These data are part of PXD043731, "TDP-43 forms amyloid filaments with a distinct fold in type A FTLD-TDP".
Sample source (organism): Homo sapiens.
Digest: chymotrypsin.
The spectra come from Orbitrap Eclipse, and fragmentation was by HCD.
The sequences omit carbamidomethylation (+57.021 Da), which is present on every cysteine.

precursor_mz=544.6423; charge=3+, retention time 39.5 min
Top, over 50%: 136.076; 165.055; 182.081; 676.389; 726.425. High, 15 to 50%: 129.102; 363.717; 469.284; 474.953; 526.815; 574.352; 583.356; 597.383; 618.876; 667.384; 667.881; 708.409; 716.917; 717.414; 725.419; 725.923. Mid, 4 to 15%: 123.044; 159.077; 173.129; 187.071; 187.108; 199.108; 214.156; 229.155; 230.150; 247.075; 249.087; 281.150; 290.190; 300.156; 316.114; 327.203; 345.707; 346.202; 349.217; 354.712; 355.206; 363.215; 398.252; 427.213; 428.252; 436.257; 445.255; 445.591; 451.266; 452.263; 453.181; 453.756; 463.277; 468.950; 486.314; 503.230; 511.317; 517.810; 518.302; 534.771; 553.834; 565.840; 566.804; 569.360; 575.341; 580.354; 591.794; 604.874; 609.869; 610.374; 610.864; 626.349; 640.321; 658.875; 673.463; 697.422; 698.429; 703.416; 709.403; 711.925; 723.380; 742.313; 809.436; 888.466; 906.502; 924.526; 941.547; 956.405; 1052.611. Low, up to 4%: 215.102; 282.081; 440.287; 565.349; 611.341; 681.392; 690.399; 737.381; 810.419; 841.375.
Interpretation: QLRAKEPTKLADVY
Conf.: 0.99
Runners-up: none found
Modified residues: none
Theoretical neutral mass: 1630.9043 Da
Cleavages seen: 11 of 13
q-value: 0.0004
Source protein: Glial fibrillary acidic protein (GFAP, P14136)
Taxon: Homo sapiens
Stretches of unproven order: Q1-R3
Peak annotations:
imm(Y): 136.076
internal AD-CO: 159.077
y1: 182.081
internal AD: 187.071
internal DV-CO: 187.108
internal PT: 199.108
a2: 214.156
internal DV: 215.102
internal TK: 230.150
y2: 281.150
b5-H2O++: 290.190
internal LAD: 300.156
internal PTK: 327.203
b6-H2O++: 354.712
b6-NH3++: 355.206
b6++: 363.717
b3: 398.252
internal KLAD: 428.252
internal PTKL: 440.287
b4-NH3: 452.263
y8++: 453.756
b4: 469.284
b9-H2O++: 517.810
b9-NH3++: 518.302
b9++: 526.815
b10-H2O++: 574.352
b5-NH3: 580.354
b10++: 583.356
b5: 597.383
b11-H2O++: 609.869
b11++: 618.876
internal PTKLAD: 626.349
b12-H2O++: 667.384
b12-NH3++: 667.881
b12++: 676.389
a6: 698.429
b6-H2O: 708.409
b6-NH3: 709.403
b13-H2O++: 716.917
b13-NH3++: 717.414
b13++: 725.923
b6: 726.425
y7: 809.436
y8: 906.502
b8: 924.526
b9: 1052.611